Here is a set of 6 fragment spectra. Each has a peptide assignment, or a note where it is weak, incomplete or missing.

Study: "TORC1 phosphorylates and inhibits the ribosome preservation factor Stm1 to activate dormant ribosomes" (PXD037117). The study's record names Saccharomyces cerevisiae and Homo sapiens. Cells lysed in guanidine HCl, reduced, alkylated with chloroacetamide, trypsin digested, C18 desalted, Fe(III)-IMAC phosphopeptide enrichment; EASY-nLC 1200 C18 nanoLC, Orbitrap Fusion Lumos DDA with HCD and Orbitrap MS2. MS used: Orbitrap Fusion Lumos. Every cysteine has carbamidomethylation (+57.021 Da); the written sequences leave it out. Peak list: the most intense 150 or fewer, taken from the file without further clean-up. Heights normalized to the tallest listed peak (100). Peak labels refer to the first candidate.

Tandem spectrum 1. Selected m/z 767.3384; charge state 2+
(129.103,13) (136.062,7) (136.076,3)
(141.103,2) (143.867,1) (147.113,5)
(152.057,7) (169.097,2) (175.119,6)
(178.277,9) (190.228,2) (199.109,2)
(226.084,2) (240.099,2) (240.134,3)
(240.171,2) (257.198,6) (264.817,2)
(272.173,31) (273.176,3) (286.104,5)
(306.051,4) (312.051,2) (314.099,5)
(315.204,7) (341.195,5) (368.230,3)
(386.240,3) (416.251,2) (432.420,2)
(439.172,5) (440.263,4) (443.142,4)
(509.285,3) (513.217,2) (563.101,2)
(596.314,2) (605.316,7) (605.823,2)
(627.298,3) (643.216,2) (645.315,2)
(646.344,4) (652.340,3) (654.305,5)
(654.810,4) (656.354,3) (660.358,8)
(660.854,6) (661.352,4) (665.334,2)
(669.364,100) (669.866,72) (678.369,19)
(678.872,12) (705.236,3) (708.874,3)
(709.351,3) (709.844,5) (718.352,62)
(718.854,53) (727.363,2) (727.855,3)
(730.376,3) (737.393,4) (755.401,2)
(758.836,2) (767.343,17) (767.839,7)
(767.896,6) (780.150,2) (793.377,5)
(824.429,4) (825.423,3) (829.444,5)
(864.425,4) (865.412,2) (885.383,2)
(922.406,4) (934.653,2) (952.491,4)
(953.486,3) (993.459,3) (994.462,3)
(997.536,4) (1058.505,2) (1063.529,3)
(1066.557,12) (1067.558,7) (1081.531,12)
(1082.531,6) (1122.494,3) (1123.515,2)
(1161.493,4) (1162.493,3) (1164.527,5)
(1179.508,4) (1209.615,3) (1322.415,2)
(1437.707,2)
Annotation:
prec-98^2: 718.352
prec-98^2 M+1: 718.854
y2: 272.173
prec^2: 767.343
prec^2 M+1: 767.839
b2: 257.198
y1: 175.119
b10-98: 1164.527
y11-98^2: 654.305
y3-98: 341.195
b7: 829.444
y3: 439.172
y4-98: 440.263
y8-98: 922.406
b9-98: 997.536
y11-98^2 M+1: 654.810
y10-98: 1179.508
b6: 730.376
b3: 386.240
b3-18: 368.230
y2 M+1: 273.176
y5: 705.236
b2-17: 240.171
Sequences that fit:
1. KKEQSEVS(ph)VS(ph)PR | 98%
Formula: C57H102N18O27P2
Mass error: -0.9 ppm

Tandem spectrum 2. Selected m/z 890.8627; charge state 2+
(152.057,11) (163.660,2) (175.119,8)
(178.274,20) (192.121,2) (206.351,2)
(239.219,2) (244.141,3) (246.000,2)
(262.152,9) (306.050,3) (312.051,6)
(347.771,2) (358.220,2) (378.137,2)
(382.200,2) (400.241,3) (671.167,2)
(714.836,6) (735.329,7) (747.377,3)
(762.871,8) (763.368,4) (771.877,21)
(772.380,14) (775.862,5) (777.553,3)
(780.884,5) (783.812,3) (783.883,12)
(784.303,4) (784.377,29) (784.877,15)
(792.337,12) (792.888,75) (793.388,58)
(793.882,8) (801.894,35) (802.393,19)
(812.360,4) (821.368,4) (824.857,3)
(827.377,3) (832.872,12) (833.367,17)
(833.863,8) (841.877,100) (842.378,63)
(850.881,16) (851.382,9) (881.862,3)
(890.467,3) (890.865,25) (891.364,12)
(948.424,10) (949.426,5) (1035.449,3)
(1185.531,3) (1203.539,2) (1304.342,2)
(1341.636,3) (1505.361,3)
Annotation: no ion series assigned
Sequences that fit: none found

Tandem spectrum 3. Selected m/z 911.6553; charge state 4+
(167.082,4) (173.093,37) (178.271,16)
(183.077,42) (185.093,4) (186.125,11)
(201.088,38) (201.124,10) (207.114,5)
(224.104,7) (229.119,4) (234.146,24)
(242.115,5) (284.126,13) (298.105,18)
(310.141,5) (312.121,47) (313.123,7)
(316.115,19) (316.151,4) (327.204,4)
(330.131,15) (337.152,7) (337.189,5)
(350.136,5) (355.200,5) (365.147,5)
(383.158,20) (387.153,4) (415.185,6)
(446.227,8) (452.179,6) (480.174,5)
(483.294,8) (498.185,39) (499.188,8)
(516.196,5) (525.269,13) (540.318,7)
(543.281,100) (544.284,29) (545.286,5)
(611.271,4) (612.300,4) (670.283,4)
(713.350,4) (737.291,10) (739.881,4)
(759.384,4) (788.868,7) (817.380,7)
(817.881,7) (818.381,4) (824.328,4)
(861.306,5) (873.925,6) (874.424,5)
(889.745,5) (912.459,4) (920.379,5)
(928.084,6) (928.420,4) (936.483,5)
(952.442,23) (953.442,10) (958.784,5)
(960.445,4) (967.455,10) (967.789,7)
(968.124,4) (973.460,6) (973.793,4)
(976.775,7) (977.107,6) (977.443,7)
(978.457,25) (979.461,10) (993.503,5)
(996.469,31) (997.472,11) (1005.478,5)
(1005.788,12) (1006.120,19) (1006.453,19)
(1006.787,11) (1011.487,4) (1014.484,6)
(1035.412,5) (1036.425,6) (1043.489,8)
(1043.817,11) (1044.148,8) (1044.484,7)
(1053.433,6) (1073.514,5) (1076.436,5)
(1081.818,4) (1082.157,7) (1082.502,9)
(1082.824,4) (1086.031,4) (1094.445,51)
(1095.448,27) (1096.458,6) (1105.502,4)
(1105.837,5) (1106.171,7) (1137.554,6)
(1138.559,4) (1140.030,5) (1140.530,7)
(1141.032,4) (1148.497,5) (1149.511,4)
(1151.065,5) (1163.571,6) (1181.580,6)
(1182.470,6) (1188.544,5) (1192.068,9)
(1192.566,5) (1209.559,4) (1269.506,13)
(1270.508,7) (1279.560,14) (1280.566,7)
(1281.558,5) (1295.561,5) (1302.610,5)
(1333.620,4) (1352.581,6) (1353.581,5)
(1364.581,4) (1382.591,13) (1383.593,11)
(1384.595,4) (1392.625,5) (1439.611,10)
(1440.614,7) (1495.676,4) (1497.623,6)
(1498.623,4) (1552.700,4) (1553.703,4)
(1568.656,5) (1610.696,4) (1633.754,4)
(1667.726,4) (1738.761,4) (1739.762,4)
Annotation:
y5: 543.281
y10: 1094.445
b3-18: 312.121
b2-18: 183.077
b5-18: 498.185
b2: 201.088
a2: 173.093
y10-98: 996.469
y5 M+1: 544.284
y10 M+1: 1095.448
y2: 234.146
b4-18: 383.158
int. EAD: 316.115
y28^3 M+1: 1006.120
y28^3 M+2: 1006.453
int. EAD-18: 298.105
b3: 330.131
y12: 1279.560
y5-18: 525.269
int. PGE: 284.126
y28^3: 1005.788
int. GK: 186.125
y10-98 M+1: 997.472
y29^3 M+1: 1043.817
y28^3 M+3: 1006.787
int. LS: 201.124
y30^3 M+2: 1082.502
y4: 446.227
b5-18 M+1: 499.188
int. PSLGK: 483.294
y29^3: 1043.489
y29^3 M+2: 1044.148
y12 M+1: 1280.566
y31^3 M+2: 1106.171
y16^2 M+1: 817.881
y16^2: 817.380
y15^2: 788.868
y30^3 M+1: 1082.157
y27^3 M+2: 977.443
y29^3 M+3: 1044.484
y22^2 M+1: 1140.530
int. GPS-18: 224.104
y27^3: 976.775
b3-18 M+1: 313.123
y10 M+2: 1096.458
y12-98: 1181.580
y17^2: 873.925
y27^3 M+1: 977.107
int. SFD: 350.136
y12 M+2: 1281.558
y5 M+2: 545.286
b5: 516.196
int. LGPS: 355.200
y31^3 M+1: 1105.837
y17^2 M+1: 874.424
int. GPS: 242.115
y10-18: 1076.436
y22^2: 1140.030
int. PPD: 310.141
y6-98: 612.300
y16: 1633.754
y7-98: 713.350
y30^3: 1081.818
int. DL: 229.119
int. AEAD: 387.153
int. PS-18: 167.082
b6-18: 611.271
int. DLS: 316.151
y25^2: 1333.620
int. PS: 185.093
y16^2 M+2: 818.381
y22^2 M+2: 1141.032
y30^3 M+3: 1082.824
y15-98^2: 739.881
y31^3: 1105.502
Sequences that fit:
1. EAEADLSFDSYHSTQTDLGPSLGKPGETS(ph)PPDSK | 90%
2. EAEADLSFDSYHSTQTDLGPSLGKPGET(ph)SPPDSK | 5%
Same sequence; the site is what is uncertain.
Formula: C152H232N39O63P
Mass error: +0.9 ppm

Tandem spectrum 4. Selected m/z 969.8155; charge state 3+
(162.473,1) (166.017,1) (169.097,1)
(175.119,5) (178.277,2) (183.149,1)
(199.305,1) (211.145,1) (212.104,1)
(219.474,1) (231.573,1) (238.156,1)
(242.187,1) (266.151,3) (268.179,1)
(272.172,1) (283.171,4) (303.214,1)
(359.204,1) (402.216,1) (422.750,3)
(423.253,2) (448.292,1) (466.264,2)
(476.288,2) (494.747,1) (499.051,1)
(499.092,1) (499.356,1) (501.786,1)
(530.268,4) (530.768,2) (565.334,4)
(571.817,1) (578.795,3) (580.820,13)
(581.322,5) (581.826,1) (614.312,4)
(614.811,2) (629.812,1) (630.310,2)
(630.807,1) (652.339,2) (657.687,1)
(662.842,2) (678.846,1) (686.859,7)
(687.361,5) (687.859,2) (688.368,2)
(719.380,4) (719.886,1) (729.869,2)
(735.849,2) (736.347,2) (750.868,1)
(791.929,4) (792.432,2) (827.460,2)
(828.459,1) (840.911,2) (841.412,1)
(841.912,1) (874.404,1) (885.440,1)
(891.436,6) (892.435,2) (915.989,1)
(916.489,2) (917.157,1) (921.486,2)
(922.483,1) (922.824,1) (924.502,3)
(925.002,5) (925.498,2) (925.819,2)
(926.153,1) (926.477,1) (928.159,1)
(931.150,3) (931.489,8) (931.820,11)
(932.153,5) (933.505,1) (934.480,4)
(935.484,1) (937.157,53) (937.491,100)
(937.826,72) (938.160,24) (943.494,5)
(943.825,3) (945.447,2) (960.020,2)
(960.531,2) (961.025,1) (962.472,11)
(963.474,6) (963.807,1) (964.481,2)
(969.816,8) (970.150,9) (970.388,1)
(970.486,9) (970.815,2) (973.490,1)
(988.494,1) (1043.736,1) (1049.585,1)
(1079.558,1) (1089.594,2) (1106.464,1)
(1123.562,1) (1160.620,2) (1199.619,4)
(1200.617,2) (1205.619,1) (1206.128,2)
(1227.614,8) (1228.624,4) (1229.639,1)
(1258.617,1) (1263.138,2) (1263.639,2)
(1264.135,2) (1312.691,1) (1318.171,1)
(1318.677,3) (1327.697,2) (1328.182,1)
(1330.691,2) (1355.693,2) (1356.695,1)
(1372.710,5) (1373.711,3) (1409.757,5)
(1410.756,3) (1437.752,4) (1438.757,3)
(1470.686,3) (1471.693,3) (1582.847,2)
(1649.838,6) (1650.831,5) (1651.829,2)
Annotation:
prec-98^3 M+1: 937.491
prec-98^3 M+2: 937.826
prec-98^3: 937.157
prec-98^3 M+3: 938.160
y11-98^2: 580.820
b8: 962.472
prec^3 M+2: 970.486
prec^3 M+1: 970.150
b11: 1227.614
prec^3: 969.816
y13-98^2: 686.859
b15: 1649.838
b8 M+1: 963.474
b7: 891.436
y13-98^2 M+1: 687.361
y11-98^2 M+1: 581.322
y1: 175.119
y18-98^2 M+1: 925.002
a13: 1409.757
y13-98: 1372.710
b15 M+1: 1650.831
a11: 1199.619
b13: 1437.752
b11^2: 614.312
y4: 565.334
a8: 934.480
b13^2: 719.380
y15-98^2: 791.929
b11 M+1: 1228.624
b9^2: 530.268
y4^2: 283.171
b10^2: 578.795
int. APP: 266.151
y13-98 M+1: 1373.711
y18-98^2: 924.502
a13 M+1: 1410.756
b13 M+1: 1438.757
y7-98^2: 422.750
y13: 1470.686
b25-98^2 M+1: 1318.677
y13 M+1: 1471.693
y24-98^2 M+1: 1263.639
y13^2: 735.849
y18-98^2 M+2: 925.498
b7 M+1: 892.435
y19-98^2: 960.020
y8-98^2: 466.264
a11 M+1: 1200.617
y10-98: 1089.594
b8 M+2: 964.481
y15-98^2 M+1: 792.432
b11^2 M+1: 614.811
y23-98^2 M+1: 1206.128
prec^3 M+3: 970.815
y7-98^2 M+1: 423.253
y24-98^2: 1263.138
y24-98^2 M+2: 1264.135
y13-98^2 M+3: 688.368
b9^2 M+1: 530.768
y13-98^2 M+2: 687.859
b12^2: 662.842
int. PPAPL: 476.288
y15-98: 1582.847
b8-17: 945.447
y13^2 M+1: 736.347
y19-98^2 M+1: 960.531
y11-98: 1160.620
y11^2 M+1: 630.310
y15^2: 840.911
b15 M+2: 1651.829
y23-98^2: 1205.619
y19-98^2 M+2: 961.025
b13^2 M+1: 719.886
y11-98^2 M+2: 581.826
int. PL-28: 183.149
y11: 1258.617
y11^2: 629.812
b11 M+2: 1229.639
b25-98^2: 1318.171
a8 M+1: 935.484
b21-18^2: 1079.558
y18^2: 973.490
b2-17: 268.179
y15^2 M+1: 841.412
b7-17: 874.404
int. PL: 211.145
y11^2 M+2: 630.807
int. AP: 169.097
y9-98^2: 501.786
y15^2 M+2: 841.912
Sequences that fit:
1. KRDFTNEAPPAPLPDASASPLS(ph)PHRR | 60%
2. KRDFTNEAPPAPLPDASAS(ph)PLSPHRR | 35%
Same sequence; the site is what is uncertain.

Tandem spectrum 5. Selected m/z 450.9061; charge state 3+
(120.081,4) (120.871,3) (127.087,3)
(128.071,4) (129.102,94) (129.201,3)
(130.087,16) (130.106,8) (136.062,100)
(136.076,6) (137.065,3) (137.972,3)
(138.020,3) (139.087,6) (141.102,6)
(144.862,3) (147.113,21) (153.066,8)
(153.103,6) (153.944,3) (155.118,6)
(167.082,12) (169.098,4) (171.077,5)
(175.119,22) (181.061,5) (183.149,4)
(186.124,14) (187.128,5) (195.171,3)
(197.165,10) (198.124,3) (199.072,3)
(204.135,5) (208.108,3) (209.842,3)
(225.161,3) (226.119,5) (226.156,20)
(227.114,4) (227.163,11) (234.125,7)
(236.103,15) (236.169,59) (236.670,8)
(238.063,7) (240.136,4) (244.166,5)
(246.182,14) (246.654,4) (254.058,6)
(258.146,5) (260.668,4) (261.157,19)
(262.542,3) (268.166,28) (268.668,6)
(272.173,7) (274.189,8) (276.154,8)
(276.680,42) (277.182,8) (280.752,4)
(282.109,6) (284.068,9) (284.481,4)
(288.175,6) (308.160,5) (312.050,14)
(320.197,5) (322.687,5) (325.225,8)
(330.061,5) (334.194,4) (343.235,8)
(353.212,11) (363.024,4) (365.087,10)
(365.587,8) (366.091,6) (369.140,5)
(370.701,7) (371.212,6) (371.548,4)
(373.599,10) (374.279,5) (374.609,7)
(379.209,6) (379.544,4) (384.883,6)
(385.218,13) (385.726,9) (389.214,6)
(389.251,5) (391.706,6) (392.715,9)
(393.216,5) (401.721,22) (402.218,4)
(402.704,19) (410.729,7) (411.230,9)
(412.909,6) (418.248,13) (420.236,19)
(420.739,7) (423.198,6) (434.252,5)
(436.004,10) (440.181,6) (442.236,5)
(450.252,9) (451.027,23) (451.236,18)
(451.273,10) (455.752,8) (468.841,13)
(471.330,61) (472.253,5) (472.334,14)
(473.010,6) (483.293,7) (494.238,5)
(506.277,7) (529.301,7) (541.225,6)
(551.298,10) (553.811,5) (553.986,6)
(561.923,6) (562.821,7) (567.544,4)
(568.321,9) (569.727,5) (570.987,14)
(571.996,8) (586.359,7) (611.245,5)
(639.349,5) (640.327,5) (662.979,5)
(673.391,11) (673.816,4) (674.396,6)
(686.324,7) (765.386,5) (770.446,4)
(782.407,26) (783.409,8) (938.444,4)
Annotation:
y1-18: 129.102
y4: 471.330
y4^2: 236.169
b8-98: 782.407
y1: 147.113
y8-98^2: 420.236
y1-17: 130.087
y4 M+1: 472.334
y2: 246.182
prec-98^3: 418.248
y6: 673.391
y7^2: 385.726
b8-98 M+1: 783.409
b3: 343.235
y1-18 M+1: 130.106
b3-18: 325.225
y4^2 M+1: 236.670
y9-98^2: 455.752
y5: 586.359
y10-98^2: 506.277
y11-98^2: 562.821
y8-98^2 M+1: 420.739
b5-98: 483.293
b8-98^2: 391.706
y6 M+1: 674.396
y3: 374.279
b11-98^2: 553.811
y7: 770.446
b7-98^2: 334.194
b2-17: 225.161
Sequences that fit:
1. KLTAS(ph)PSDPKVK | 98%
Formula: C56H100N15O21P
Mass error: +0.7 ppm

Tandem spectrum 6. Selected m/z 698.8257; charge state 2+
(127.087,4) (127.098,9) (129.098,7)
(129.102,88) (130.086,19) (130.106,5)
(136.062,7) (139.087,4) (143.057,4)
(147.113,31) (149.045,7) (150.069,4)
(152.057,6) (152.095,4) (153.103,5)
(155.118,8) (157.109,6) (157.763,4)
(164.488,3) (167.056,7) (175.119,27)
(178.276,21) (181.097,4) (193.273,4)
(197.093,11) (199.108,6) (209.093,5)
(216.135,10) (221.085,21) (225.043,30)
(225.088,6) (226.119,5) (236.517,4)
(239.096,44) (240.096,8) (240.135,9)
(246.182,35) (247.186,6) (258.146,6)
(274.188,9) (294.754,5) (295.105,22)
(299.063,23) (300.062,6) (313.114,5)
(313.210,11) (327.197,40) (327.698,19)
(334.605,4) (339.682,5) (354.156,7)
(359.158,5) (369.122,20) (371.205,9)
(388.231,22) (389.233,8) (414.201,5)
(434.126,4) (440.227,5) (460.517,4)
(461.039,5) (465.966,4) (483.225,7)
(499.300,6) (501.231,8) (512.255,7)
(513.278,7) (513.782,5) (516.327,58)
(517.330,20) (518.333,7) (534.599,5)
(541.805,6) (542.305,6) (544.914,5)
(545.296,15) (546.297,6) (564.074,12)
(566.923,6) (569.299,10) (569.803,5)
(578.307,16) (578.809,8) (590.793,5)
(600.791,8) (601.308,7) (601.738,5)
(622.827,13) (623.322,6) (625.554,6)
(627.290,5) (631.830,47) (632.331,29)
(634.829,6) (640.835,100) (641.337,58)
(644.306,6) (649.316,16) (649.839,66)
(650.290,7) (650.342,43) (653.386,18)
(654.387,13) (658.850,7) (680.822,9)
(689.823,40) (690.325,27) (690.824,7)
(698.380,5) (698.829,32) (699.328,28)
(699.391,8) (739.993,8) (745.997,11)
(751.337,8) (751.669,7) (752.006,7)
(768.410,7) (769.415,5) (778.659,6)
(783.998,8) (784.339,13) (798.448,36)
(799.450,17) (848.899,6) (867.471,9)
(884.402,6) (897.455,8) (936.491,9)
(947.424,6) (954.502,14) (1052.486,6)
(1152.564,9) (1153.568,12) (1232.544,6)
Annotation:
y1-18: 129.102
prec-98^2: 649.839
prec-98^2 M+1: 650.342
prec-18^2: 689.823
y7: 798.448
prec^2: 698.829
y1: 147.113
prec^2 M+1: 699.328
prec-18^2 M+1: 690.325
y1-17: 130.086
y7 M+1: 799.450
y5: 545.296
y9-98: 954.502
b11-98 M+1: 1153.568
y8-98: 867.471
b11-98: 1152.564
b5-98: 501.231
y8^2: 483.225
prec-18^2 M+2: 690.824
y2-18: 258.146
y10-98^2 M+1: 542.305
y10-98^2: 541.805
y9: 1052.486
y5 M+1: 546.297
b11-18: 1232.544
b4-18: 414.201
y1-18 M+1: 130.106
y10^2: 590.793
Sequences that fit:
1. ESKSS(ph)PRPTAEK | 95%
Formula: C54H94N17O24P
Mass error: -1.9 ppm